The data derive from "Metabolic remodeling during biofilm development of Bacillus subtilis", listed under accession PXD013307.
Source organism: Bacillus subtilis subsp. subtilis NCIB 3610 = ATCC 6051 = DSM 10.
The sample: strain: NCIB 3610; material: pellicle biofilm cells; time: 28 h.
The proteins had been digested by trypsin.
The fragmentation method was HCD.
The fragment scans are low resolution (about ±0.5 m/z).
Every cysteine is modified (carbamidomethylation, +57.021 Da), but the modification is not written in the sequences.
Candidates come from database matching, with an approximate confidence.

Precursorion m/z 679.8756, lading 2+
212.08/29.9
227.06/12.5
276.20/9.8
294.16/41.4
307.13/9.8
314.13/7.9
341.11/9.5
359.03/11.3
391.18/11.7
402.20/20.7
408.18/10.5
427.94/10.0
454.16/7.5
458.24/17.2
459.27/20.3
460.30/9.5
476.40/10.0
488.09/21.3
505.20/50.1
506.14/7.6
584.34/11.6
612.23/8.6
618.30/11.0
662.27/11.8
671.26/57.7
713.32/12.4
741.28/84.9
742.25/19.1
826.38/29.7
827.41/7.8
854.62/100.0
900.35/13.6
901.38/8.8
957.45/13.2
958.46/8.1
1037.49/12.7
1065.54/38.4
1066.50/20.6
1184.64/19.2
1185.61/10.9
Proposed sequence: TGSRPIELPNFK [99%]
PTMs: none
Calculated mass: 1357.7354 Da
Precursor mass error: +0.9 ppm
Source protein: Dihydrolipoyl dehydrogenase (pdhD, P21880)
Residues: 147-158
Measured neutral mass: 1357.737 Da
Peptide ends: one end was not made by the enzyme
Fragment ions: {"294.16": "y2", "408.18": "y3", "505.20": "y4", "618.30": "y5", "957.45": "y8", "402.20": "b4", "612.23": "b6", "741.28": "b7", "854.62": "b8", "427.94": "b8^2+", "476.40": "b9^2+", "1065.54": "b10", "276.20": "y2-H2O", "391.18": "y3-NH3", "584.34": "a6", "713.32": "a7", "1037.49": "a10", "1184.64": "a11", "671.26": "parent-H2O^2+", "506.14": "y4 M+1", "742.25": "b7 M+1", "958.46": "y8 M+1", "1066.50": "b10 M+1"}